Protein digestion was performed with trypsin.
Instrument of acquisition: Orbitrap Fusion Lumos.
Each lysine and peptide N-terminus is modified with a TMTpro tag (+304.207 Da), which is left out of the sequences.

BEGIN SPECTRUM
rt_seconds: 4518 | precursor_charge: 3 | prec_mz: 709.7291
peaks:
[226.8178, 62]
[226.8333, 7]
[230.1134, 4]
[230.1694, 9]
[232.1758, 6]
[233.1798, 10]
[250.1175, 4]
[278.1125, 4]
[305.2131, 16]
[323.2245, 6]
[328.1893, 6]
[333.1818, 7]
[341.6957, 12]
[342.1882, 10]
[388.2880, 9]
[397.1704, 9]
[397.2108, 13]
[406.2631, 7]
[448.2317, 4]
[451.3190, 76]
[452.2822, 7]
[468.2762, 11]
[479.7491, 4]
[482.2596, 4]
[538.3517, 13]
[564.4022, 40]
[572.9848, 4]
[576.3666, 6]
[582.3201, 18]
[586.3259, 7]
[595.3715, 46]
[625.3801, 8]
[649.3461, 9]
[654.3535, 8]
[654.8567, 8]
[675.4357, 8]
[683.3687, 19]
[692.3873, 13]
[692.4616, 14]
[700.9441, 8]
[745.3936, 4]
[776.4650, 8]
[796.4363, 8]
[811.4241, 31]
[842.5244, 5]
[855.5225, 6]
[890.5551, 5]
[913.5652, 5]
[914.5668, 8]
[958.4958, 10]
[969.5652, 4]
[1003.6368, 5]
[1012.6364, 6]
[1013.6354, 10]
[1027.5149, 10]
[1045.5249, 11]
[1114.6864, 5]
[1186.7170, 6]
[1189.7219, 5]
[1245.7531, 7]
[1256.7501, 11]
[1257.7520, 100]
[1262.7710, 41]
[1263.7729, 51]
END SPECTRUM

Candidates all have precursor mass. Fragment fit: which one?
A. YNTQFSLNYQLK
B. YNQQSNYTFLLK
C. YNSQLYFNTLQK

A, that is, YNTQFSLNYQLK. The counts of b and y ions that match are 11 for A, 4 for B and 4 for C.

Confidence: 0.99
Peak labels: 451.32 y1 | 564.40 y2 | 811.42 b4 | 683.37 b3 | 582.32 b2 | 305.21 intact tag | 692.46 y3 | 1045.52 b6 | 468.28 b1 | 958.50 b5 | 1027.51 b6-H2O | 675.44 y3-NH3 | 855.52 y4 | 969.57 y5